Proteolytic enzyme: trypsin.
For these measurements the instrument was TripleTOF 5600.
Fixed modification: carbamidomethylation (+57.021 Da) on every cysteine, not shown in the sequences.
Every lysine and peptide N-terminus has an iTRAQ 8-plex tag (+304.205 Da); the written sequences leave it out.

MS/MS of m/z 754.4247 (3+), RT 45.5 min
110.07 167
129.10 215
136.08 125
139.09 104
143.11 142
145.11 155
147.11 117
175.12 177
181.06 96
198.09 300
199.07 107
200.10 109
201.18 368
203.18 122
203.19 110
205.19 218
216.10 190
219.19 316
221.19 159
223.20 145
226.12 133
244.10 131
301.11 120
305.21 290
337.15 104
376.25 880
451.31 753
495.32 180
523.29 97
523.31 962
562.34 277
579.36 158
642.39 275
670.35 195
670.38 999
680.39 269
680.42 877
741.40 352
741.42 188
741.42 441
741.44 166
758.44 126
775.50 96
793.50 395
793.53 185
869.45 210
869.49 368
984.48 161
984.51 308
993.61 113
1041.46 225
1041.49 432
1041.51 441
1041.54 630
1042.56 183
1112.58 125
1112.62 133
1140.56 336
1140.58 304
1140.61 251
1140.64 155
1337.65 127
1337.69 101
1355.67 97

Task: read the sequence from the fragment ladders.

Given a precursor m/z of 754.4247 and a charge of 3+, the neutral mass equals 2260.252 Da.

y series (read from the C-terminus; start 19.018, water plus a proton):
y1 451.31: +432.29 = K(+304.21)
y3 680.42: +229.11 = a gap, perhaps Q + T
y4 793.50: +113.08 = L/I
y6 993.61: +200.11 = a gap, perhaps L/I + S, or T + V
Subtract the last y ion from the whole peptide (MH+): 1267.65 = a gap of unknown composition

The b ions, taken from the N-terminus, build up from a proton (1.007):
b1 376.25: +375.24 = A with the terminal +304.21
b2 523.31: +147.06 = F
b3 670.38: +147.07 = F
b4 741.42: +71.04 = A
b5 869.49: +128.07 = Q
b6 984.51: +115.02 = D
b7 1041.54: +57.03 = G
b8 1140.61: +99.07 = V

Given the precursor mass, the b ion at 1140.61 and the y ion at 993.61 break bonds that are 128.05 apart: Q

Together the steps give AFFAQDGVQ[200.11 Da]L[229.11 Da]K, with each open stretch written as its mass. I and L are not distinguished.

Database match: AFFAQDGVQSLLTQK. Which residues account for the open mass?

The gap of 200.11 is SL, calculated 200.116.
The gap of 229.11 is TQ, calculated 229.106.
Peptide mass: 2260.268 Da (calculated).

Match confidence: very high
Matched peaks: y1 at 451.31, y3 at 680.42, y4 at 793.50, y6 at 993.61, b1 at 376.25, b2 at 523.31, b3 at 670.38, b4 at 741.42, b5 at 869.49, b6 at 984.51, b7 at 1041.54, b8 at 1140.61, b10 at 1355.67, y2-NH3 at 562.34, y4-H2O at 775.50, b10-H2O at 1337.69, a2 at 495.32, a3 at 642.39, int. QS-H2O at 198.09, int. QS at 216.10, int. QDG at 301.11, tag ion at 305.21